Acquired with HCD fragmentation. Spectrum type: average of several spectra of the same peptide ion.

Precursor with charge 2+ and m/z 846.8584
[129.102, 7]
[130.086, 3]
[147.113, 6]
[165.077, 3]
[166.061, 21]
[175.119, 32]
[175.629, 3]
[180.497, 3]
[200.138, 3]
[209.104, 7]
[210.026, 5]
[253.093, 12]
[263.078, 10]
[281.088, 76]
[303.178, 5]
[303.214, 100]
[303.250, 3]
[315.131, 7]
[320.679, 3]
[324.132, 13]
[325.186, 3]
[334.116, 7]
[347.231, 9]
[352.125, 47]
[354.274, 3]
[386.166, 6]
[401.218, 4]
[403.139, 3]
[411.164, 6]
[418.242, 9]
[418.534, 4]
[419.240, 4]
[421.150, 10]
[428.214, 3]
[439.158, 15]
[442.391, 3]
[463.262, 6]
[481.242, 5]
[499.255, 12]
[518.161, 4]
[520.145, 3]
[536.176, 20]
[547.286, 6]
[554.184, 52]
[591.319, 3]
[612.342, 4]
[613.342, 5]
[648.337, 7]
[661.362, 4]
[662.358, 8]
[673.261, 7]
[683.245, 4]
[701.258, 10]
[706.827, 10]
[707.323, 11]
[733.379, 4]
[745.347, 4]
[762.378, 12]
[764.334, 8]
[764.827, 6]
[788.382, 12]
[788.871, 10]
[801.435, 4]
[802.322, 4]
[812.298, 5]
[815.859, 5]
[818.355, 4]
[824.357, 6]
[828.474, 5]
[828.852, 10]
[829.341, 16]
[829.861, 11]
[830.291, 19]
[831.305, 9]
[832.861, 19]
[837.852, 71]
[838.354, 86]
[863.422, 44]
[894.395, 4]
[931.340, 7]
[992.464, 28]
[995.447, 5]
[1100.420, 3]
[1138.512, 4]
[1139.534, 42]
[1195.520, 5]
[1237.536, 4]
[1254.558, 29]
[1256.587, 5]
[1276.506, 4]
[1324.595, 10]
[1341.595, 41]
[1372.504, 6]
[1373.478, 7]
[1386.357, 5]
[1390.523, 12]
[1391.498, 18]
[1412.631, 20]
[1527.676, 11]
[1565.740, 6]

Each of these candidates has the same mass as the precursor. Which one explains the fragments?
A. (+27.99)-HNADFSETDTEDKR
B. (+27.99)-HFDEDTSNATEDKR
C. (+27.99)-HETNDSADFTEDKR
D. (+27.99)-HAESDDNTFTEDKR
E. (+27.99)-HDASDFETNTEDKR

Result: E, (+27.99)-HDASDFETNTEDKR.

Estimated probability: 99%
Peak assignments: 303.21 -> y2, 838.35 -> precursor-NH3 2+, 281.09 -> b2, 837.85 -> precursor-H2O 2+, 554.18 -> b5, 352.13 -> b3, 863.42 -> y7, 1139.53 -> y9, 1341.60 -> y11, 175.12 -> y1, 1254.56 -> y10, 992.46 -> y8, 166.06 -> b1, 536.18 -> b5-H2O, 1412.63 -> y12, 830.29 -> b7, 439.16 -> b4, 324.13 -> a3, 253.09 -> a2, 762.38 -> y6, 707.32 -> y12 2+ isotope, 1527.68 -> y13, 701.26 -> b6, 706.83 -> y12 2+, 421.15 -> b4-H2O, 263.08 -> b2-H2O, 418.24 -> y3, 831.31 -> b7 isotope, 764.33 -> y13 2+, 673.26 -> a6, 648.34 -> y5, 334.12 -> b3-H2O, 931.34 -> b8, 1373.48 -> b12-NH3, 547.29 -> y4, 764.83 -> y13 2+ isotope, 1372.50 -> b12-H2O, 411.16 -> a4, 1237.54 -> y10-NH3, 401.22 -> y3-NH3, 745.35 -> y6-NH3, 683.25 -> b6-H2O, 419.24 -> y3 isotope